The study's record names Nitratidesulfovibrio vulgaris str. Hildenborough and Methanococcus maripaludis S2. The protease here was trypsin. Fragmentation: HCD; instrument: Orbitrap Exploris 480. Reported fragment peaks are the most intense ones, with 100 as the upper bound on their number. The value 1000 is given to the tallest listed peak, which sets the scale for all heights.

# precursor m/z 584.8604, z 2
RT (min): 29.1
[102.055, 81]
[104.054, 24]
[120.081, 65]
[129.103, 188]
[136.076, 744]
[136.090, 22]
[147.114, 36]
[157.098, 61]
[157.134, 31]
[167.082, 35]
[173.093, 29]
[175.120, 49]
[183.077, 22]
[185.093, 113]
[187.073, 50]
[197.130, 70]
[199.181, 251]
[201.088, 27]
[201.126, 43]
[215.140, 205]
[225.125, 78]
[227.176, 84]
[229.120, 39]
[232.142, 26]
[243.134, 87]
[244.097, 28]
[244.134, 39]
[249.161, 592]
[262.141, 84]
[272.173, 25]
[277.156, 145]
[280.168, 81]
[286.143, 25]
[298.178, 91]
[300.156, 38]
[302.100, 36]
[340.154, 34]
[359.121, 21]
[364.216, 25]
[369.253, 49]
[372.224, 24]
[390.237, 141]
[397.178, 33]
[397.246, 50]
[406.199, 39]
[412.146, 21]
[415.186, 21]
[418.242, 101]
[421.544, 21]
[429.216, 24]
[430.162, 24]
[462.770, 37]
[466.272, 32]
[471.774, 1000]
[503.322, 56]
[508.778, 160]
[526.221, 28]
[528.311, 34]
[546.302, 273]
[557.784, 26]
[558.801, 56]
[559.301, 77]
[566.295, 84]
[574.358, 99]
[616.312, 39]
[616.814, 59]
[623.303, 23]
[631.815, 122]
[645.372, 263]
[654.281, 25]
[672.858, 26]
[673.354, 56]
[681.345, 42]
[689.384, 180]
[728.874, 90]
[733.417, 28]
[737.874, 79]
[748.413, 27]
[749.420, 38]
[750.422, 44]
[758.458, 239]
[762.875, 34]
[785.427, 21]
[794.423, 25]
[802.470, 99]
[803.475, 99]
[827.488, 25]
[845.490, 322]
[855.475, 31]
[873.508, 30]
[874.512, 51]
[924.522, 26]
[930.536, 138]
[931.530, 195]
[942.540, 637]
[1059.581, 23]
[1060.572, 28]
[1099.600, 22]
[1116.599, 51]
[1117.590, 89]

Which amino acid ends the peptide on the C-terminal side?
R, that is, arginine.

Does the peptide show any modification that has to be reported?
No.

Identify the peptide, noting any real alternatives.
LLPSLVQSVGR 0.99

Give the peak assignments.
175.120 y1; 199.181 a2; 227.176 b2; 232.142 y2; 280.168 internal-LPS-H2O; 298.178 internal-LPS; 397.246 internal-PSLV; 418.242 y4; 462.770 y9-H2O^2; 471.774 y9^2; 528.311 y10^2; 546.302 y5; 645.372 y6; 758.458 y7; 845.490 y8; 924.522 y9-H2O; 942.540 y9
Apparently also in the isolation window: YIELDGEGAIDAIKDK (3+), giving 147.114 y1; 262.141 y2; 277.156 b2; 390.237 y3; 406.199 b3; 503.322 y4; 574.358 y5; 689.384 y6; 802.470 y7; 873.508 y8; 930.536 y9; 1059.581 y10; 1116.599 y11